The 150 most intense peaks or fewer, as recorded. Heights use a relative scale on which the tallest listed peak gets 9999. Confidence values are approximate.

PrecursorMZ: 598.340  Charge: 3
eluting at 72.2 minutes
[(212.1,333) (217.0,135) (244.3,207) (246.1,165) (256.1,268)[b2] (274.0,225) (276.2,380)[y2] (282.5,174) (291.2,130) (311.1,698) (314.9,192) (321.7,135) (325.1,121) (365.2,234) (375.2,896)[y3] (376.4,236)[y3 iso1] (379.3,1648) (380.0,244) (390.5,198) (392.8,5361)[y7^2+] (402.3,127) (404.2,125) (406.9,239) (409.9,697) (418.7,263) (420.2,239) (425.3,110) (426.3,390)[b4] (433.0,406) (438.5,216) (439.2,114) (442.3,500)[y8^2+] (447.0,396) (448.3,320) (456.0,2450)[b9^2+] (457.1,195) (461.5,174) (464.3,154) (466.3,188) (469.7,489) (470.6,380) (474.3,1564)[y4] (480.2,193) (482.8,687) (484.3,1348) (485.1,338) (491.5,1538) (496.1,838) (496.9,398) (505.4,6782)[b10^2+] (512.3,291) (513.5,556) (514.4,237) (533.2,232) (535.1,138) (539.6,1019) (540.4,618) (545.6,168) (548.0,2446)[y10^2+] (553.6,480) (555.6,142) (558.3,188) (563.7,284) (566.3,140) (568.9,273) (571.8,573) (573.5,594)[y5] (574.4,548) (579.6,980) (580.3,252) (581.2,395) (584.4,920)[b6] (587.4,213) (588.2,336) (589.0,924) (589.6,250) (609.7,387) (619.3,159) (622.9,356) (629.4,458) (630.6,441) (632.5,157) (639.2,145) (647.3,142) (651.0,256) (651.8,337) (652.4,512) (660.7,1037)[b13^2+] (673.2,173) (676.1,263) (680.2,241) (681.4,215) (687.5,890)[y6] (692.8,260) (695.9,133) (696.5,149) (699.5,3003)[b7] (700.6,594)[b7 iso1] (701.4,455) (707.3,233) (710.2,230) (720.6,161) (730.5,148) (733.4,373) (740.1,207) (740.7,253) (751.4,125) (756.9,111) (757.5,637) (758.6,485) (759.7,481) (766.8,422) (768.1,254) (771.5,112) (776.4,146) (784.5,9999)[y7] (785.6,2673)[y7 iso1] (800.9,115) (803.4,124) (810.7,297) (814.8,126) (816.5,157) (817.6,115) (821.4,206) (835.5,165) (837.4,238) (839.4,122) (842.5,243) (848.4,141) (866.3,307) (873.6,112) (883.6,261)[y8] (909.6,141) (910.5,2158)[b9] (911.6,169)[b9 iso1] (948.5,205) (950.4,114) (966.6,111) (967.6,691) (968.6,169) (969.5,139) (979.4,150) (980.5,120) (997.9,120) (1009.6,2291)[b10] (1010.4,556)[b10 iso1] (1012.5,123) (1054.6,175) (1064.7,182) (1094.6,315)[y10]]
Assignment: RVAVSADPNVPNVVVTR - firm, 99%
Modifications: none; Elemental formula: C77H133N25O24; Intensity explained: 55%; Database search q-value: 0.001; Specificity: one end was not made by the enzyme

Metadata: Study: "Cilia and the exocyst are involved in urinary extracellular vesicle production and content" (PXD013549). Species sampled: Canis lupus familiaris. Recorded for this sample: strain: MDCK; material: extracellular vesicles from conditioned medium; medium: MEM with 5% exosome-depleted FBS; extract: ultracentrifugation pellet, tryptic digest. Proteins were cut into peptides with trypsin. The peptides were measured on LTQ Orbitrap Elite. Fragment masses are of low resolution, good to about 0.5 m/z.